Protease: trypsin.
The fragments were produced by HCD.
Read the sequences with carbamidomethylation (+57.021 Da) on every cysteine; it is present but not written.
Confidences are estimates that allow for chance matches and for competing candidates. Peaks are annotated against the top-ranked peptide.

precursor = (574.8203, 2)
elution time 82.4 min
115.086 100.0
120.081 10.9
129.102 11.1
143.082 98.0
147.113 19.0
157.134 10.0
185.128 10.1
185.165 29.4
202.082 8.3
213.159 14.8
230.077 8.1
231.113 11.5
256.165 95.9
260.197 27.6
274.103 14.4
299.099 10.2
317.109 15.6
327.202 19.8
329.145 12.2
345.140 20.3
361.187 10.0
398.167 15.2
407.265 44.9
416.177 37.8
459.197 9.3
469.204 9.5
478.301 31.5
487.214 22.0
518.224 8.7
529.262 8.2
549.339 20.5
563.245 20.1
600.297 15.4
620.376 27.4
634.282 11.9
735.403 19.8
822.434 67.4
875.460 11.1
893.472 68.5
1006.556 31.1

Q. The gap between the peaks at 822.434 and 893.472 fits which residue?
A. Subtraction gives 71.038, which matches the residue mass of alanine (A) (71.037).

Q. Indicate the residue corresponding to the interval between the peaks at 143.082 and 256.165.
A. Peak-to-peak difference 113.083; matches leucine or isoleucine (L/I), residue mass 113.084.

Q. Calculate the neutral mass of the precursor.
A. 1147.626 Da, which is the difference m/z − 1.00728 multiplied by 2.

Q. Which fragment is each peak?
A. 147.113 is y(1) | 260.197 is y(2) | 407.265 is y(3) | 478.301 is y(4) | 549.339 is y(5) | 620.376 is y(6) | 735.403 is y(7) | 822.434 is y(8) | 893.472 is y(9) | 1006.556 is y(10) | 143.082 is b(1) | 256.165 is b(2) | 327.202 is b(3) | 529.262 is b(5) | 600.297 is b(6) | 129.102 is y(1)-H2O | 875.460 is y(9)-H2O | 115.086 is a(1) | 157.134 is LA-CO internal | 185.128 is LA internal | 274.103 is ASD internal | 329.145 is DAAA internal | 345.140 is ASDA internal | 361.187 is AAAF internal | 120.081 is imm. F

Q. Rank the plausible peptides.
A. [Carbamyl]-VLASDAAAFLK (0.99)